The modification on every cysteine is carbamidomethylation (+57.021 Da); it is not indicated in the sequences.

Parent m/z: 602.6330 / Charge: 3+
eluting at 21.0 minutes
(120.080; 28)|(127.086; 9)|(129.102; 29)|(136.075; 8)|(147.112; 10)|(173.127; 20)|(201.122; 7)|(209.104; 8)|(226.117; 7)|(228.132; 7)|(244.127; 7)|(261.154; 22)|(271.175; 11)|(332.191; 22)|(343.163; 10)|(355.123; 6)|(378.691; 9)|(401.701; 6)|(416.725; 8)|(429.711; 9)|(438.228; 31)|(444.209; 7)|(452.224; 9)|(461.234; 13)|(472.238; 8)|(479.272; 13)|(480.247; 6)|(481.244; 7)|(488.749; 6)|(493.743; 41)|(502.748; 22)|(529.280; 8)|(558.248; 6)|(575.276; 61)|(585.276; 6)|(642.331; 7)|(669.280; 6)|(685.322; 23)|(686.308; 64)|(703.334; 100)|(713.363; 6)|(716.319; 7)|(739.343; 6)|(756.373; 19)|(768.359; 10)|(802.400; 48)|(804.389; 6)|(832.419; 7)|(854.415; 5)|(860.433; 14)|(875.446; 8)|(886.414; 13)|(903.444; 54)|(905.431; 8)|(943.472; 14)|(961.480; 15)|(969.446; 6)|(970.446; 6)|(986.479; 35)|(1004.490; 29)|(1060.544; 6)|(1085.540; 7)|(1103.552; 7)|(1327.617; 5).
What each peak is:
120.08  imm. F
127.09  b2-H2O++
129.10  y1-H2O
136.08  imm. Y
147.11  y1
173.13  int TV-CO
201.12  int TV
209.10  int AH
228.13  int VQ
244.13  y2-NH3
261.15  y2
271.18  b2
332.19  y3
343.16  y6-H2O++
378.69  b7++
401.70  y7++
444.21  y4-NH3
452.22  b8++
461.23  y4
479.27  b4
493.74  b9-H2O++
502.75  b9++
558.25  y5-NH3
575.28  y5
642.33  b5
685.32  y6-H2O
686.31  y6-NH3
703.33  y6
739.34  b7-NH3
756.37  b7
768.36  y14++
802.40  y7
875.45  a8
886.41  b8-NH3
903.44  b8
986.48  b9-H2O
1004.49  b9
1085.54  b10-H2O
1103.55  b10
1327.62  y12
Best match: VK(carb)AHYGGFTVQNEANK
Confidence: 85%
Modified residues: carbamylation on K2
Elemental formula: C79H120N24O25
Monoisotopic mass: 1804.8856 Da
Precursor mass error: -4.7 ppm
Share of listed intensity explained: 80%
Bonds covered: 12 of 15
From protein: Fibrinogen beta chain (FGB, P02675)
Organism: Homo sapiens
Precursor neutral mass: 1804.877 Da
Order taken from the database: V1-K2, A3-H4

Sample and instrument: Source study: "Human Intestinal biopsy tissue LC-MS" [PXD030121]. Sample origin: Homo sapiens. The sample: material: colon biopsy tissue; clinical group: severe ulcerative colitis; treatment: none (no infliximab history). Digest: trypsin. The measurements used Orbitrap Exploris 480 as the mass spectrometer and HCD for fragmentation.